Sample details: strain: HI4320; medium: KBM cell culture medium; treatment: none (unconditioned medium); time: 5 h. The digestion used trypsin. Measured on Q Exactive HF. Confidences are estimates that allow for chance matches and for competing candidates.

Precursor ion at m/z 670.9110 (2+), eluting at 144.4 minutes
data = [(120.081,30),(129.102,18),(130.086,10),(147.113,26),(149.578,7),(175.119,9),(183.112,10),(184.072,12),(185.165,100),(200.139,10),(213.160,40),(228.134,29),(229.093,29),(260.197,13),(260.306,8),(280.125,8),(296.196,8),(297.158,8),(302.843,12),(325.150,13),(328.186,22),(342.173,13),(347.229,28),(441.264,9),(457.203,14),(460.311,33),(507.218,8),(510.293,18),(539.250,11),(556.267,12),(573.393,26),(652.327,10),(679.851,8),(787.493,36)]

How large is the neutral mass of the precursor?
The calculation (m/z − 1.00728) × 2 returns 1339.807 Da.

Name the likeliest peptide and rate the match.
* VLNNIDVILSIK [99%]

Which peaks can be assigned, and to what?
y1-H2O	129.102
y1-NH3	130.086
y1	147.113
a2	185.165
internal LN-CO	200.139
b2	213.160
internal LN	228.134
internal NN	229.093
y2	260.197
internal IDV	328.186
y3	347.229
internal NNID	457.203
y4	460.311
y5	573.393
b6-NH3	652.327
y7	787.493